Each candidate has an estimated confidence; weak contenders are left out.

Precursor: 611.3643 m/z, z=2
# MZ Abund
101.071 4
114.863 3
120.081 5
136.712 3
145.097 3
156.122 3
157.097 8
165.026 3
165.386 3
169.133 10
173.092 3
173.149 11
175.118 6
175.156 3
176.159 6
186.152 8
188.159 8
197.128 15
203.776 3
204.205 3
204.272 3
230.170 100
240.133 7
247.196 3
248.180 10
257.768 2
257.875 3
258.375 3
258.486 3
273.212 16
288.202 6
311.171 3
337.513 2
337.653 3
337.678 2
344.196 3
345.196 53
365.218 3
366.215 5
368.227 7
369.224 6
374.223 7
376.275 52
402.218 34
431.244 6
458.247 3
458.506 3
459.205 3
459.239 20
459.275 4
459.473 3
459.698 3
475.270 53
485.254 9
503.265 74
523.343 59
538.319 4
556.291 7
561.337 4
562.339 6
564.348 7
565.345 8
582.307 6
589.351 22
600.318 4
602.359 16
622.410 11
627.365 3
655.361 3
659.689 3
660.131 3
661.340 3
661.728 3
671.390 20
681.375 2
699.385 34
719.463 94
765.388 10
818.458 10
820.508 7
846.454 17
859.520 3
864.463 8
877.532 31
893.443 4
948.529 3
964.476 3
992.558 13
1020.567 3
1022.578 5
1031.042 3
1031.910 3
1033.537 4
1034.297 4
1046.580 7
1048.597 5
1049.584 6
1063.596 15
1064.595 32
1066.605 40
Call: (tmt)-DGTPVFK(tmt) - 0.99
Monoisotopic mass: 1220.7171 Da
Precursor error: -2.5 ppm
Matched intensity: 62%
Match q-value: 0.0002
Protein: Mitochondrial 10-formyltetrahydrofolate dehydrogenase (Aldh1l2, Q8K009)
Residues: 71-77
Taxon: Mus musculus
Observed mass: 1220.714 Da
Residues whose order the peaks leave open: none
Interpreted peaks: 120.081 (immonium F); 169.133 (int PV-CO); 197.128 (int PV); 230.170 (whole tag); 344.196 (int PVF); 345.196 (b1); 374.223 (a2); 376.275 (y1); 402.218 (b2); 475.270 (a3); 485.254 (b3-H2O); 503.265 (b3); 523.343 (y2); 582.307 (b4-H2O); 600.318 (b4); 602.359 (precursor-H2O++); 622.410 (y3); 671.390 (a5); 681.375 (b5-H2O); 699.385 (b5); 719.463 (y4); 818.458 (a6); 820.508 (y5); 846.454 (b6); 859.520 (y6-H2O); 877.532 (y6)

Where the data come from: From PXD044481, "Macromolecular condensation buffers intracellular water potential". Origin (species): Mus musculus. Recorded for this sample: material: primary lung fibroblasts; tmt channels: control, hypoosmotic, hyperosmotic, low temperature, high temperature (duplicates) mixed in one run. Protease used: trypsin. Tandem mass spectra were obtained on Q Exactive by means of HCD fragmentation.